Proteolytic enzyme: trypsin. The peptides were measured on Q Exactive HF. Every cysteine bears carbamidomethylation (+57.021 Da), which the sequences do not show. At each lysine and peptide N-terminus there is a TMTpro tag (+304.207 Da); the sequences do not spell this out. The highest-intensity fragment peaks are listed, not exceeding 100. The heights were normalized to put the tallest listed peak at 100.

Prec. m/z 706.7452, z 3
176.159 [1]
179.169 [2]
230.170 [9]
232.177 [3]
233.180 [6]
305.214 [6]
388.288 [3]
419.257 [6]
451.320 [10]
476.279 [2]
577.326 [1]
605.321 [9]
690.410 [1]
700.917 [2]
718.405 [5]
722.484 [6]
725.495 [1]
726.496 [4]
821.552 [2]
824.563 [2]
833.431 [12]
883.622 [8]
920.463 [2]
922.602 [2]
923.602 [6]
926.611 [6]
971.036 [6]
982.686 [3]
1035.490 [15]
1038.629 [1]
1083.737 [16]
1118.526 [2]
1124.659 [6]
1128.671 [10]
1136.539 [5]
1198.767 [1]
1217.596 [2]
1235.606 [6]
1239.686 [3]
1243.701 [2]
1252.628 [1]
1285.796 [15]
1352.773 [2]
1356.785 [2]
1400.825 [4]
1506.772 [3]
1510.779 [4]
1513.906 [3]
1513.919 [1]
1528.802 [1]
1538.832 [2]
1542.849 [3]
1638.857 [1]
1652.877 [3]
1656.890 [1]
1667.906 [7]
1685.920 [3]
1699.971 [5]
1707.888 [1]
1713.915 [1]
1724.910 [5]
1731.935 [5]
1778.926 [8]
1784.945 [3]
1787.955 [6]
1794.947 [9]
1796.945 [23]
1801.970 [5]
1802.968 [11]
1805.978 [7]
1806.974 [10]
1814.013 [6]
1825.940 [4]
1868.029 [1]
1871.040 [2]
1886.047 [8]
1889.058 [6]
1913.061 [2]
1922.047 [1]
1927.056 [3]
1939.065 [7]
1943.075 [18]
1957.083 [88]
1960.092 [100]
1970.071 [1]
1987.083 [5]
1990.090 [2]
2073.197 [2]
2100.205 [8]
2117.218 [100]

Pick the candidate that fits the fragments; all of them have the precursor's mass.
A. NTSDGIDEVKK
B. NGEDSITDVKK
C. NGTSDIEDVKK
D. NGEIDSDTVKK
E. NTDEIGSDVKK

Answer D: NGEIDSDTVKK.

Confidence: near certain
Interpreted peaks: [(305.214, "whole tag"), (419.257, "b1"), (451.320, "y1"), (476.279, "b2"), (577.326, "a3"), (605.321, "b3"), (690.410, "a4"), (700.917, "y7++"), (718.405, "b4"), (833.431, "b5"), (883.622, "y2"), (920.463, "b6"), (982.686, "y3"), (1035.490, "b7"), (1083.737, "y4"), (1118.526, "b8-H2O"), (1136.539, "b8"), (1198.767, "y5"), (1217.596, "b9-H2O"), (1235.606, "b9"), (1285.796, "y6"), (1400.825, "y7"), (1513.906, "y8"), (1667.906, "b10"), (1699.971, "y10")]